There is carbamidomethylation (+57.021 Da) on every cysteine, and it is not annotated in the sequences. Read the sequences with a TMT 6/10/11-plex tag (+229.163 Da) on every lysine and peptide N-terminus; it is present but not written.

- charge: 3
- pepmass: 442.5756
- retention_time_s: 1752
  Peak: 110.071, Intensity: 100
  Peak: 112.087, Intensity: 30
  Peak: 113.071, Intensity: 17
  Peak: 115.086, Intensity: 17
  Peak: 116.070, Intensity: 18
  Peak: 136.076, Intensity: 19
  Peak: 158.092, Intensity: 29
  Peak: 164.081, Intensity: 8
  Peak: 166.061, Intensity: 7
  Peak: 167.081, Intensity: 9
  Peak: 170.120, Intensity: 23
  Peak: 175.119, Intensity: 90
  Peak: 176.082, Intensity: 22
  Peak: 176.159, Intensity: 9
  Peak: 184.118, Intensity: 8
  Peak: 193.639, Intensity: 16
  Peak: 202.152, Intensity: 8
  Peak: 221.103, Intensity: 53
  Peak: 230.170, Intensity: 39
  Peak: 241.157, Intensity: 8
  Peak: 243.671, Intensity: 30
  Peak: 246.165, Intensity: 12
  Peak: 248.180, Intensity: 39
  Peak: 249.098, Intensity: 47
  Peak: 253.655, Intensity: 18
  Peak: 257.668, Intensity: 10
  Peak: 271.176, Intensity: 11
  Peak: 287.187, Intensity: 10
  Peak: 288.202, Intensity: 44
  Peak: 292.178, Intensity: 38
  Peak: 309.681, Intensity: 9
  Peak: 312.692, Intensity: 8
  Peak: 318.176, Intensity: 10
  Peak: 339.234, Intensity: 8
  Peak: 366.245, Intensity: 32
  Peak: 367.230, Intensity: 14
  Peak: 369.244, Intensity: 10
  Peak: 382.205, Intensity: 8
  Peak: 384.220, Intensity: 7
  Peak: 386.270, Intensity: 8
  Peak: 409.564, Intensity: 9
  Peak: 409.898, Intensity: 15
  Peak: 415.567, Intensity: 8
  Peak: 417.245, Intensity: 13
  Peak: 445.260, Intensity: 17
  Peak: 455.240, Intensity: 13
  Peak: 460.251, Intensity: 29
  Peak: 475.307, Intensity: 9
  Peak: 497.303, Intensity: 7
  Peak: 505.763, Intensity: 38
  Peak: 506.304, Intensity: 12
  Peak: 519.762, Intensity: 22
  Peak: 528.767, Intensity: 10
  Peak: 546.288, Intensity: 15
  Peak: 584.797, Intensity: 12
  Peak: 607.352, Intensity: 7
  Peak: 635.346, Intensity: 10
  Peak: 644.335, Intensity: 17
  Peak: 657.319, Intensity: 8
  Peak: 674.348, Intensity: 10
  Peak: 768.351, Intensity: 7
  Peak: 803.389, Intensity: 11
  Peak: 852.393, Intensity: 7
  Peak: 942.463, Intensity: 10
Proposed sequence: HREQEELR
P(correct): 99%
Not ruled out: none
Modified residues: only the fixed ones
Calculated mass: 1324.7051 Da
Intensity explained: 44%
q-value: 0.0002
Neutral mass: 1324.705 Da
Residues whose order the peaks leave open: none
Annotation: 110.071 immonium H, 175.119 y1, 288.202 y2, 230.170 tag ion, 112.087 immonium R-NH3, 158.092 y1-NH3, 519.762 b6^2+, 253.655 b2-NH3^2+, 546.288 y4, 367.230 b1, 455.240 b5^2+, 417.245 y3, 506.304 b2-NH3, 271.176 y2-NH3, 803.389 y6, 635.346 b3-NH3, 674.348 y5, 318.176 b3-NH3^2+, 942.463 y7-NH3, 657.319 y5-NH3, 382.205 b4-NH3^2+, 339.234 a1, 184.118 b1^2+

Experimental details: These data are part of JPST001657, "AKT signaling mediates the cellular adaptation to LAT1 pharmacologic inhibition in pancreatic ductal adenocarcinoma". Source organism: Homo sapiens. Experimental condition: strain: MIA PaCa-2; material: cells. Protein cleavage by trypsin. The mass spectrometer was Q Exactive.